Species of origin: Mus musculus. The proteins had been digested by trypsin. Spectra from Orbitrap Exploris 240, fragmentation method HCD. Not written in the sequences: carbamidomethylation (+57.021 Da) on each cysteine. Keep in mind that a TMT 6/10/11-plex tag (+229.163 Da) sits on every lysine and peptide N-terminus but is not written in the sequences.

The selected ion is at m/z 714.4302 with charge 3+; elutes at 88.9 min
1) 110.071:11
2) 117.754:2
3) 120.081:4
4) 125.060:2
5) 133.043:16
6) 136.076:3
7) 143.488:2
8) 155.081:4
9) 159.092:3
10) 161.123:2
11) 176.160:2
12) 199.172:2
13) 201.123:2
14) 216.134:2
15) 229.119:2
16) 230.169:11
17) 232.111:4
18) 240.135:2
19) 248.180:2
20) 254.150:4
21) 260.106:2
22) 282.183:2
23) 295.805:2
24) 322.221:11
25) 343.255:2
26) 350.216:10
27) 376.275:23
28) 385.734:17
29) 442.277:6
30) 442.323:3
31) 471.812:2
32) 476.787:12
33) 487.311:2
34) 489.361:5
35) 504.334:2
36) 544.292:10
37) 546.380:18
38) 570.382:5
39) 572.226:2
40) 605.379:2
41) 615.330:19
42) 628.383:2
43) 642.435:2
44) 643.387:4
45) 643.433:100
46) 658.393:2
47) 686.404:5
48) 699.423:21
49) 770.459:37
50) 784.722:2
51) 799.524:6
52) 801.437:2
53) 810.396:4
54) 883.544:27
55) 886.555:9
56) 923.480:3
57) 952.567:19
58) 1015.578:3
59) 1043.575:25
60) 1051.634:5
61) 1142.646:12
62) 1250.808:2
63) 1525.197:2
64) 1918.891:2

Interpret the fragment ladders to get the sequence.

The neutral mass is 2140.269 Da for the 3+ precursor at m/z 714.4302.

Reading the y ions from the C-terminus, with water plus a proton (19.018) as the start:
y1 376.275: +357.257 = K(+229.16)
y2 489.361: +113.086 = L/I
y3 546.380: +57.019 = G
y4 643.433: +97.053 = P
y? 799.524: +156.091 = perhaps R, or G + V (order unknown)
y? 886.555: +87.031 = S
From the last y ion to the intact peptide (MH+): 1254.72 = a stretch that the mass alone does not identify

b series, read from the N-terminus, beginning at a proton (1.007):
b2 442.323: +441.316 = perhaps L/I + V, after taking off the terminal +229.16 (order unknown)
b3 570.382: +128.059 = Q
b4 699.423: +129.041 = E
b5 770.459: +71.036 = A
b6 883.544: +113.085 = L/I
b7 1043.575: +160.031 = C(+57.02)
b8 1142.646: +99.071 = V

Between the cleavages of b 1142.646 and y 886.555, by the precursor mass: 113.08 = L/I

So far the sequence reads {441.316}QEALCVLS{156.091}PGLK, with masses in place of the unread parts. I and L are not distinguished.

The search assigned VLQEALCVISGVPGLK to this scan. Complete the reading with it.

441.316 Da is (tmt)-VL, whose residues add up to 441.315.
156.091 Da is GV, whose residues add up to 156.090.
The whole peptide comes to 2140.270 Da, against 2140.269 measured.

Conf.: near certain, 99%
Annotated peaks: 643.43 -> y4, 770.46 -> b5, 883.54 -> b6, 1043.58 -> b7, 376.28 -> y1, 699.42 -> b4, 546.38 -> y3, 133.04 -> C(cam) immonium, 1142.65 -> b8, 322.22 -> y4++, 230.17 -> tag ion, 886.56 -> y7, 799.52 -> y6, 489.36 -> y2, 570.38 -> b3, 254.15 -> int. GVP, 155.08 -> int. PG, 232.11 -> int. CV-CO, 1015.58 -> a7, 442.32 -> b2, 201.12 -> int. IS, 260.11 -> int. CV